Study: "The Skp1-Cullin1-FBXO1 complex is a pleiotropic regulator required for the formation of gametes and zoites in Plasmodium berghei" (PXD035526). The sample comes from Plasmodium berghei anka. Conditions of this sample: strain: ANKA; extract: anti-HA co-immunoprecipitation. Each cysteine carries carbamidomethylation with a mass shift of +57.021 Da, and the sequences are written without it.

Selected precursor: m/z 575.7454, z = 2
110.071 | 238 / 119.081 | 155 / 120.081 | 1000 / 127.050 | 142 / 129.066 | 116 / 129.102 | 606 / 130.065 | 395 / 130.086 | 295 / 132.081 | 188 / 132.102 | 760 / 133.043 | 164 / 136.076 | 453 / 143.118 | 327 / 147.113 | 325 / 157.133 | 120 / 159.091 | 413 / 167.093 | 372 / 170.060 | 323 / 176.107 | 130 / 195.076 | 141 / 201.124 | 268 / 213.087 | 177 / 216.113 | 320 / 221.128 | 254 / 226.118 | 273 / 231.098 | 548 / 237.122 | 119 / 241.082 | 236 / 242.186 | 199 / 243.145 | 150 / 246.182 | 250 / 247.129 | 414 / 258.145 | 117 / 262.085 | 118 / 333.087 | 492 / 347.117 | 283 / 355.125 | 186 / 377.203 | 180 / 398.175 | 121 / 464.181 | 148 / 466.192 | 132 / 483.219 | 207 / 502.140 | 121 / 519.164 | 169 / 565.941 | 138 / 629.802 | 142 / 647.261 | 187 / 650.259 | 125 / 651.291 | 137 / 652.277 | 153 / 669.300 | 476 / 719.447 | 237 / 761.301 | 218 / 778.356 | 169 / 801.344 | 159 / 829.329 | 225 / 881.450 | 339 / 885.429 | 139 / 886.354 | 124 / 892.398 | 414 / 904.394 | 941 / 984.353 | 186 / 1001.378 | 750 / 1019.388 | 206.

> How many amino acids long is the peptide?
9 residues in total.

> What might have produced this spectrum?
EENKWCGDI - very high

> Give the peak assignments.
132.102 y1
247.129 y2
464.181 y4
650.259 y5
778.356 y6
892.398 y7
1019.388 b8
241.082 b2-H2O
355.125 b3-H2O
483.219 b4-H2O
669.300 b5-H2O
829.329 b6-H2O
886.354 b7-H2O
1001.378 b8-H2O
231.098 a2
333.087 internal-CGD
519.164 internal-WCGD
133.043 imm C(cam)
159.091 imm W

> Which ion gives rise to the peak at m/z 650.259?
m/z 650.259 is labelled y5, which refers to the last 5 residues (WCGDI), charge 1+.

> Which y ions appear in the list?
y1, y2, y4, y5, y6 and y7.

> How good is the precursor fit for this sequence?
Error +0.2 ppm vs. calculated m/z 575.7453.

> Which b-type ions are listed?
b8.